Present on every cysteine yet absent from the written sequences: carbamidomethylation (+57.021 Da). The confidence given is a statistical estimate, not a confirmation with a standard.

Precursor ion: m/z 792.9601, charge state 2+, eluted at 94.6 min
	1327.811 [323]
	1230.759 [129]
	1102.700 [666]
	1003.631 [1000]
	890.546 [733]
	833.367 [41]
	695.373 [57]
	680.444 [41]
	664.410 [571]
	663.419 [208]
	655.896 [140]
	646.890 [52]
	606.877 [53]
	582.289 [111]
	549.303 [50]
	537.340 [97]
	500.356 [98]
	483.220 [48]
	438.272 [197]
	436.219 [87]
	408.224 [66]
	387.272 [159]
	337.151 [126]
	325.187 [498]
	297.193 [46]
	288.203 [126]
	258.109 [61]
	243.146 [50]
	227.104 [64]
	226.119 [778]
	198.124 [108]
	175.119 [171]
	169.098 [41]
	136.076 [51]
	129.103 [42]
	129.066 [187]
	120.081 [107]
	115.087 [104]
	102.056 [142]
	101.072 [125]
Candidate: GAEPQVLVQYLVLR
Confidence in the match: high, 99%
Runners-up: -
Modifications: none | Elemental formula: C73H121N19O20 | Error: +1.3 ppm | Backbone bonds with an ion: 11 of 13
Peak identities:
	1327.811 [323] [y11]
	1230.759 [129] [y10]
	1102.700 [666] [y9]
	1003.631 [1000] [y8]
	890.546 [733] [y7]
	833.367 [41] [unknown]
	695.373 [57] [b7]
	680.444 [41] [unknown]
	664.410 [571] [y11^2+]
	663.419 [208] [y5]
	655.896 [140] [y11-NH3^2+]
	646.890 [52] [unknown]
	606.877 [53] [unknown]
	582.289 [111] [b6]
	549.303 [50] [unknown]
	537.340 [97] [int(PQVLV)]
	500.356 [98] [y4]
	483.220 [48] [b5]
	438.272 [197] [int(PQVL)]
	436.219 [87] [unknown]
	408.224 [66] [unknown]
	387.272 [159] [y3]
	337.151 [126] [b4-H2O]
	325.187 [498] [int(PQV)]
	297.193 [46] [unknown]
	288.203 [126] [y2]
	258.109 [61] [b3]
	243.146 [50] [unknown]
	227.104 [64] [int(EP)]
	226.119 [778] [int(PQ)]
	198.124 [108] [int(PQ-CO)]
	175.119 [171] [y1]
	169.098 [41] [unknown]
	136.076 [51] [imm(Y)]
	129.103 [42] [unknown]
	129.066 [187] [b2]
	120.081 [107] [unknown]
	115.087 [104] [unknown]
	102.056 [142] [imm(E)]
	101.072 [125] [a2]

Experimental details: The analysed material came from Homo sapiens. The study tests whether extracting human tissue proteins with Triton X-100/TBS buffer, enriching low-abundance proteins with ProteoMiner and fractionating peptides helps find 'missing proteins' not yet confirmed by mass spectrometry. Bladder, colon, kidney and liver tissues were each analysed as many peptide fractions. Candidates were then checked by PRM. Sample conditions: material: kidney tissue; method: LC-MS/MS, Q Exactive HF. Fragmentation method: HCD.